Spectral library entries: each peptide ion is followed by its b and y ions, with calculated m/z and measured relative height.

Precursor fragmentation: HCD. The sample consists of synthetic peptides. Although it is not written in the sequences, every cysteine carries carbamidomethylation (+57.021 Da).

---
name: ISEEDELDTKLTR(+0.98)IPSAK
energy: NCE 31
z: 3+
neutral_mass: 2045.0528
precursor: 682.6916
peak_mz: [147.113,201.123,218.150,305.182,330.166,402.235,459.209,507.819,515.319,558.343,574.235,615.856,672.404,703.278,736.920,773.452,794.433,858.954,886.536,914.962,923.476,931.389,950.481,966.992,1014.631,1115.678,1160.532,1230.705,1343.789,1531.749]
abundance: [7,34,8,5,4,100,3,2,29,12,3,8,16,6,11,23,20,16,16,18,34,1,4,70,5,8,3,6,1,3]
ann: ["y1","b2","y2","y3","b3","y4","b4","y9²⁺","y5","y10²⁺","b5","y11²⁺","y6","b6","y13²⁺","y7","y14²⁺","y15²⁺","y8","b16²⁺","y16²⁺","b8","b17²⁺","y17²⁺","y9","y10","b10","y11","y12","b13"]

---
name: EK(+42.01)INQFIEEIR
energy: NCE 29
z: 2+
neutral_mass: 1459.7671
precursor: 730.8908
peak_mz: [175.119,288.203,300.155,413.239,417.246,524.775,527.282,546.288,581.317,655.341,659.372,802.409,806.441,934.499,1048.542,1161.626,1173.579]
abundance: [21,26,69,17,20,2,4,52,1,3,46,4,61,29,100,67,5]
ann: ["y1","y2","b2","b3","y3","y8²⁺","b4","y4","y9²⁺","b5","y5","b6","y6","y7","y8","y9","b9"]

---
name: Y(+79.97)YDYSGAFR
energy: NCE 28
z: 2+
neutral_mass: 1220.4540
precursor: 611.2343
peak_mz: [175.119,322.187,393.224,407.100,450.246,522.127,537.278,685.191,700.341,772.223,815.368,978.432]
abundance: [9,9,4,38,26,44,51,3,37,2,100,1]
ann: ["y1","y2","y3","b2","y4","b3","y5","b4","y6","b5","y7","y8"]

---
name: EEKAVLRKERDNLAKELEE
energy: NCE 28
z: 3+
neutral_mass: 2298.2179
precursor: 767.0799
peak_mz: [148.060,259.092,277.103,677.875,826.478,826.958,891.005,955.526,957.026,1012.068,1021.074,1076.590]
abundance: [29,100,29,43,14,29,57,86,14,71,14,14]
ann: ["y1","b2","y2","b11²⁺","b7","b14²⁺","b15²⁺","b16²⁺","y16²⁺","b17²⁺","y17²⁺","b18²⁺"]

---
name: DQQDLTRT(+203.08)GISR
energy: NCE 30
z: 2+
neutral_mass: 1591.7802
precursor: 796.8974
peak_mz: [175.119,244.093,432.257,553.812,611.325,675.355,736.384,739.384,1418.676]
abundance: [7,2,2,35,3,2,2,100,2]
ann: ["y1","b2","y4","y8²⁺","y9²⁺","y10²⁺","y5","y11²⁺","b11"]

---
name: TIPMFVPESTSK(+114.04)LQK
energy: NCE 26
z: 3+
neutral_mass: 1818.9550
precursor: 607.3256
peak_mz: [147.113,215.139,275.171,359.216,388.255,409.740,453.256,566.304,615.838,630.393,689.369,717.425,754.893,803.419,818.473,905.505,1034.548,1131.600,1230.669,1377.737]
abundance: [8,29,4,2,4,6,7,32,6,6,10,12,4,100,8,10,3,63,4,3]
ann: ["y1","b2","y2","y5²⁺","y3","y6²⁺","y7²⁺","y9²⁺","y10²⁺","y4","b6","y5","y12²⁺","y13²⁺","y6","y7","y8","y9","y10","y11"]

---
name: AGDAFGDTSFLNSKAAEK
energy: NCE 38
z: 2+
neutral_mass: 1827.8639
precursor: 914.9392
peak_mz: [129.066,147.113,244.093,276.155,315.130,347.193,418.230,462.198,546.325,633.357,634.247,684.344,747.400,860.484,1007.552,1094.584,1195.632,1310.659,1367.680,1514.749]
abundance: [13,11,100,6,28,10,20,5,14,17,3,1,20,12,9,10,8,4,11,2]
ann: ["b2","y1","b3","y2","b4","y3","y4","b5","y5","y6","b7","y13²⁺","y7","y8","y9","y10","y11","y12","y13","y14"]